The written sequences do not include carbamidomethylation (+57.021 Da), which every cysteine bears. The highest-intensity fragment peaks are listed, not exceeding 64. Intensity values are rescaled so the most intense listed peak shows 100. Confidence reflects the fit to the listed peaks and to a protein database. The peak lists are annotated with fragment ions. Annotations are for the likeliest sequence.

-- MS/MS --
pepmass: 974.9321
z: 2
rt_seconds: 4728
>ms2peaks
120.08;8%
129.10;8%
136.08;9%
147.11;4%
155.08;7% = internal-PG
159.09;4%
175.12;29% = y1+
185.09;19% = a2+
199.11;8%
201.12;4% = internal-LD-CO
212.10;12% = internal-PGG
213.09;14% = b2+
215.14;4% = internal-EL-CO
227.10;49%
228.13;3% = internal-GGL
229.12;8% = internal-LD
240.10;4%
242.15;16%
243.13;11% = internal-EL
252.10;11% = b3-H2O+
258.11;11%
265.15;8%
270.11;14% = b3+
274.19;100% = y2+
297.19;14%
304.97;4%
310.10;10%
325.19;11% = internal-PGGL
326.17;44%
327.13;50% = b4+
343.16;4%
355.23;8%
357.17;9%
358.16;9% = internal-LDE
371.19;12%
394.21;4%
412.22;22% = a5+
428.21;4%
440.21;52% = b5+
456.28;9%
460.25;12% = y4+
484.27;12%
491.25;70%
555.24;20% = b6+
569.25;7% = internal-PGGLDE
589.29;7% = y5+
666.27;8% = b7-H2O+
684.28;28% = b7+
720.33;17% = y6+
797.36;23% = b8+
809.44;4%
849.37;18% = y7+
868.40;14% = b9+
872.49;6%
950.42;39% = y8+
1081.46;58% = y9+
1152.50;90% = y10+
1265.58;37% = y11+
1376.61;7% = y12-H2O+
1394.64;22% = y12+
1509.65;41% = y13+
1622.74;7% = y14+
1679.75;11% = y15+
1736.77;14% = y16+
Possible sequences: {"DPGGLDELAMTEMEADVR": "confident"}
Modifications: none | Formula: C79H129N21O32S2 | Calculated mass: 1947.8554 Da | Share of listed intensity explained: 72% | Protein's organism: Mus musculus

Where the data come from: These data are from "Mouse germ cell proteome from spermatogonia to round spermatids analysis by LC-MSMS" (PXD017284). The sample under study is from Mus musculus. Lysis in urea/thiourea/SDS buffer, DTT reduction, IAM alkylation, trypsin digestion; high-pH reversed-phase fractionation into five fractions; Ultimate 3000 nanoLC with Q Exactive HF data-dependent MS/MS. Experimental condition: material: male germ cells; time: round spermatids; fraction: fraction 1. The proteins underwent trypsin digestion. The mass spectrometer used was Q Exactive HF, with HCD as the fragmentation method.